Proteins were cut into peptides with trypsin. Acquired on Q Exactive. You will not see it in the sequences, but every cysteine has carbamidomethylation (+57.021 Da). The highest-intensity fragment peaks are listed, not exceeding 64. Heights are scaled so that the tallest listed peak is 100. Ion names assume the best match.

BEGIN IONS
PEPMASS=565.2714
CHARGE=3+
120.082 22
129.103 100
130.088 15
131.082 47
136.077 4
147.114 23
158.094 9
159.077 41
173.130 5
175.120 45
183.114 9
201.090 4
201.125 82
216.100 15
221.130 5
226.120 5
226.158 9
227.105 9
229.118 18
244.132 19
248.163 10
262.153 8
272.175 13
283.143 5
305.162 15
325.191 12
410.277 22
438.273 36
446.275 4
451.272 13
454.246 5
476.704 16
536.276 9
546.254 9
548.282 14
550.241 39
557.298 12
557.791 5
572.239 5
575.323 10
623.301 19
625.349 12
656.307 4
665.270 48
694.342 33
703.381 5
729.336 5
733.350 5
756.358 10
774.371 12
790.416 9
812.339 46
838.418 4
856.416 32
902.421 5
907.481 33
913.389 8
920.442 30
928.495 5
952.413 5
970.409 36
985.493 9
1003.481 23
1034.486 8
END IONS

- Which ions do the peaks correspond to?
  147.114 [y1+], 248.163 [y2+], 536.276 [y5+], 623.301 [y6+], 694.342 [y7+], 920.442 [y9+], 1034.486 [y10+], 733.350 [y14++], 229.118 [b2+], 774.371 [b7+], 129.103 [y1-H2O+], 130.088 [y1-NH3+], 756.358 [b7-H2O+], 201.125 [a2+]

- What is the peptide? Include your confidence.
  DLTSDKNPEASSSNTK
ID confidence: confident, 99%

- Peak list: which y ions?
  y1, y2, y5, y6, y7, y9, y10 and y14.